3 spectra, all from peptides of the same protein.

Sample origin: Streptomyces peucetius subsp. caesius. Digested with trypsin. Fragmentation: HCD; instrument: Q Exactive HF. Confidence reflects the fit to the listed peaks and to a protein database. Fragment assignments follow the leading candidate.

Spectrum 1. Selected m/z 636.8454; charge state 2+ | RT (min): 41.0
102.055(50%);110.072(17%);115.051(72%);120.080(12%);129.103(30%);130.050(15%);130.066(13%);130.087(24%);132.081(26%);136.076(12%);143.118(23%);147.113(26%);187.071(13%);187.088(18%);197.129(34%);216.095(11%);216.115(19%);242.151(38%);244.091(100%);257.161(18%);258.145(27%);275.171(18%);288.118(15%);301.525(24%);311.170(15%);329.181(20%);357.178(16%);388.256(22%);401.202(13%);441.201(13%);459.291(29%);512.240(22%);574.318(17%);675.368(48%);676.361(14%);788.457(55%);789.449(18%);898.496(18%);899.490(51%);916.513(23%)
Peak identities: 244.09 b3, 115.05 b2, 788.46 y7, 899.49 y8-NH3, 102.06 Imm-E, 675.37 y6, 242.15 int IQ, 129.10 y1-H2O, 459.29 y4, 258.15 y2-NH3, 147.11 y1, 130.09 y1-NH3, 916.51 y8, 388.26 y3, 329.18 y6-H2O++, 257.16 y2-H2O, 898.50 y8-H2O, 275.17 y2, 574.32 y5, 357.18 b4, 288.12 int TDA, 187.07 int GE, 401.20 int LTDA, 216.10 a3
Interpretation: GGEIQLTDALQK [0.99]

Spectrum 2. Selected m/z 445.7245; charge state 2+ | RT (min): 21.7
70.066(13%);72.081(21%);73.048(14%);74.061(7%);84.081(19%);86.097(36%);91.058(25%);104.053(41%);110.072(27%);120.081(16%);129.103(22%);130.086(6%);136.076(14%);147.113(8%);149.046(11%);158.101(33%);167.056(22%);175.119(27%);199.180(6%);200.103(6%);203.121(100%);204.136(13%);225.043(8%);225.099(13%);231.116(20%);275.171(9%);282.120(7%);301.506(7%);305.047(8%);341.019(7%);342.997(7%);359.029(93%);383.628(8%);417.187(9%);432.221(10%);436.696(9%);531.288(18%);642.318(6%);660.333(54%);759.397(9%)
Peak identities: 203.12 a2, 660.33 y5, 104.05 Imm-M, 175.12 y1, 72.08 Imm-V, 231.12 b2, 531.29 y4, 432.22 y3, 759.40 y6, 642.32 y5-H2O
Interpretation: MVEVQER [0.99]

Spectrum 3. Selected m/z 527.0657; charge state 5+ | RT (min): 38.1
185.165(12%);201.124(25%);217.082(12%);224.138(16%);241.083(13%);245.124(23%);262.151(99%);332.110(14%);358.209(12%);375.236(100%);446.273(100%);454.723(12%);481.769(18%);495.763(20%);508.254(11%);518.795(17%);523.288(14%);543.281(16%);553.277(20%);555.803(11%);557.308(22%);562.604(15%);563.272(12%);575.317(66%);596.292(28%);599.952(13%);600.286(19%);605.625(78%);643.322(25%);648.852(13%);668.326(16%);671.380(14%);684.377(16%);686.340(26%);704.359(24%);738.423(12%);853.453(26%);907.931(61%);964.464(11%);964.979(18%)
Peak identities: 375.24 y3, 446.27 y4, 262.15 y2, 605.63 b14+++, 575.32 y5, 907.93 b14++, 853.45 b7, 686.34 b16+++, 201.12 int LS, 643.32 b15+++, 704.36 y6, 245.12 y2-NH3, 557.31 y5-H2O, 495.76 b8++, 562.60 b13+++, 738.42 b6, 358.21 y3-NH3, 964.46 b15++, 508.25 b12+++
Interpretation: NKRPLEDHFDRNYELEEALSR [0.99]

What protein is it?
UTP--glucose-1-phosphate uridylyltransferase (galU, A0ABY6I6N6).

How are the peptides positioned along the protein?
NKRPLEDHFDRNYELEEALSR (64-84), MVEVQER (149-155), GGEIQLTDALQK (230-241).

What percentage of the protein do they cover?
40 of its 308 residues (13%).